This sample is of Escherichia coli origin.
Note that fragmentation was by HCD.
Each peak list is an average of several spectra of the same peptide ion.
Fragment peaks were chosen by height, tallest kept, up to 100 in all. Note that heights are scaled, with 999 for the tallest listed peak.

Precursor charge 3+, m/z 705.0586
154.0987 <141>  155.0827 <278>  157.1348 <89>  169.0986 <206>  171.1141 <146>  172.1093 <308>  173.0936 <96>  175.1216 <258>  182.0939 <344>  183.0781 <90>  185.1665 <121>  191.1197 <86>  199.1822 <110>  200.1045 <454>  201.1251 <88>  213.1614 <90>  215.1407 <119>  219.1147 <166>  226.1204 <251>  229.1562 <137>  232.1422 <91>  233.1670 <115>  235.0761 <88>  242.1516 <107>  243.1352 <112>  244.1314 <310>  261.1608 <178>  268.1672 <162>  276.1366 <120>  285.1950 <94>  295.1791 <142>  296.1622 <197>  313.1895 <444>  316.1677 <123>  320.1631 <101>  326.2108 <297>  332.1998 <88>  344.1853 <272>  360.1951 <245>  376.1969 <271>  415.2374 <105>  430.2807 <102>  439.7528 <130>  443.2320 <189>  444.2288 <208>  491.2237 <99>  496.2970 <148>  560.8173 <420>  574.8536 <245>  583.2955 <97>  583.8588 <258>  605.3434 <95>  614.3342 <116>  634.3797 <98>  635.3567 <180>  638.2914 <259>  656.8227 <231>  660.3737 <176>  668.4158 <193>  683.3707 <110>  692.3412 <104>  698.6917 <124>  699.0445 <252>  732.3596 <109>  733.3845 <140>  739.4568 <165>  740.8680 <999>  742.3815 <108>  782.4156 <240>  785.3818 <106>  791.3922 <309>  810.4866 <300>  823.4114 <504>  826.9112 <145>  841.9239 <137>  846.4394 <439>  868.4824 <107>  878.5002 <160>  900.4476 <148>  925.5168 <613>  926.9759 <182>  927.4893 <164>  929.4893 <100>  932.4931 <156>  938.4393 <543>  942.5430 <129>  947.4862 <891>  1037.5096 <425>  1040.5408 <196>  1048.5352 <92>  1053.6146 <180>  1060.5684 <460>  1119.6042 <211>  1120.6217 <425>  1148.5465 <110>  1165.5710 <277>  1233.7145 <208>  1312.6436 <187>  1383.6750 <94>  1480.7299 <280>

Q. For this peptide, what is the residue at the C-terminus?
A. Residue: arginine (R).

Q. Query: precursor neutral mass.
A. M = (m/z − 1.00728) × 3 = 2112.154 Da.

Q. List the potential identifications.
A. GRVLLEAADKLTTDAEALAR (prob. 0.99)

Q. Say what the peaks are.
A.
175.1216  y(1)
430.2807  y(4)
574.8536  b(11)-H2O(2+)
583.8588  b(11)(2+)
634.3797  b(12)(2+)
668.4158  b(6)
699.0445  precursor-H2O(3+)
739.4568  b(7)
810.4866  b(8)
846.4394  y(8)
925.5168  b(9)
929.4893  y(9)-H2O
947.4862  y(9)
1053.6146  b(10)
1060.5684  y(10)